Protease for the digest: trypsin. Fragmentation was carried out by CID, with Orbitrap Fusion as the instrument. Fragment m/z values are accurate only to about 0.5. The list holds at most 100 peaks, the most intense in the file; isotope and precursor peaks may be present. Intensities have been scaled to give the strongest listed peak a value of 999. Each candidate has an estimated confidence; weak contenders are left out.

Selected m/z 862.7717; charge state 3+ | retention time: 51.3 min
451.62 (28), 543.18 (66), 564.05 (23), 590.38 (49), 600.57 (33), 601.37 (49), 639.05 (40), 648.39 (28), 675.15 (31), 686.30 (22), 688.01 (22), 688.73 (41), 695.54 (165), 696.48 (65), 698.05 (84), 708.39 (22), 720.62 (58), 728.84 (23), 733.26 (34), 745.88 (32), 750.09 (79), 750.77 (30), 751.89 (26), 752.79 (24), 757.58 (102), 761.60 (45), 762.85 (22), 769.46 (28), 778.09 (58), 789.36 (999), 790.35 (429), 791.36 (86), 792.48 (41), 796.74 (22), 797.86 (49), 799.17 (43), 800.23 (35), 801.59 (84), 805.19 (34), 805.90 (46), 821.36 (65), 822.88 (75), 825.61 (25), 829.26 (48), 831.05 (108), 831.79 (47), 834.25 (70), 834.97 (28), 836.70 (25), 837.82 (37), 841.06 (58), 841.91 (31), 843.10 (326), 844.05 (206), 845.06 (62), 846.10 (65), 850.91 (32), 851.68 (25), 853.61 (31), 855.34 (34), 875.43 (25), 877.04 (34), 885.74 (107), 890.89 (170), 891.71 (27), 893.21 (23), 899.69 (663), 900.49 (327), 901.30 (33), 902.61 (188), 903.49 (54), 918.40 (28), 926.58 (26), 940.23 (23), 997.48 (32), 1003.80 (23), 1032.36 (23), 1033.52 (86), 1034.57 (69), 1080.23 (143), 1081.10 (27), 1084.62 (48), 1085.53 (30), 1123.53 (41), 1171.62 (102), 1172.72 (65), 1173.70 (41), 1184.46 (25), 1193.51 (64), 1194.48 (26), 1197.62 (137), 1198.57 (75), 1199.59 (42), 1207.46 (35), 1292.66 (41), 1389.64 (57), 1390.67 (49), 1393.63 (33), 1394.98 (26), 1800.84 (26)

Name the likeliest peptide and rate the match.
IKDYPTHAASLPVC(+57.02)MIPNC(+57.02)AATR, confident

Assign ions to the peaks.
[(695.54, "y(12)^2"), (789.36, "y(7)"), (790.35, "y(7) M+1"), (831.05, "y(15)^2"), (843.10, "b(15)^2"), (855.34, "b(7)"), (890.89, "b(16)-18^2 or b(16)-17^2"), (899.69, "b(16)^2"), (902.61, "y(8)"), (903.49, "y(8) M+1"), (997.48, "b(9)"), (1033.52, "y(9)"), (1034.57, "y(9) M+1"), (1084.62, "b(10)"), (1085.53, "b(10) M+1"), (1193.51, "y(10)"), (1194.48, "y(10) M+1"), (1197.62, "b(11)"), (1198.57, "b(11) M+1"), (1292.66, "y(11)"), (1389.64, "y(12)"), (1390.67, "y(12) M+1"), (1393.63, "b(13)")]